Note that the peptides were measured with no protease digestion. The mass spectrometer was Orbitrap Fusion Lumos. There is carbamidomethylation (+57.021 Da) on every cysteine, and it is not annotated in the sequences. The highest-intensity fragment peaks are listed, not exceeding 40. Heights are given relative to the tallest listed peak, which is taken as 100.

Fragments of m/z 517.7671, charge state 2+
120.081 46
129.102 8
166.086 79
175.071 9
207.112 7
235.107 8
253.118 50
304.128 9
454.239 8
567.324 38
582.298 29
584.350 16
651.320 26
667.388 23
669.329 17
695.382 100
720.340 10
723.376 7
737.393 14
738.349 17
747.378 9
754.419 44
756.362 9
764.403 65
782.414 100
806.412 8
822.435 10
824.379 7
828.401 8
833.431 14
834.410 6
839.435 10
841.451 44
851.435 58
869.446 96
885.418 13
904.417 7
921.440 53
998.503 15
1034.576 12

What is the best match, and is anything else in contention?
LPRAEQSSF, probability 0.99

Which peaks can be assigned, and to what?
y1 at 166.086, y2 at 253.118, y8 at 921.440, b5 at 567.324, b6 at 695.382, b7 at 782.414, b8 at 869.446, y2-H2O at 235.107, y8-NH3 at 904.417, b7-H2O at 764.403, b8-H2O at 851.435, a6 at 667.388, a7 at 754.419, a8 at 841.451, int SS at 175.071, int PRAE at 454.239, int PRAEQ at 582.298, int PRAEQS at 669.329, imm. F at 120.081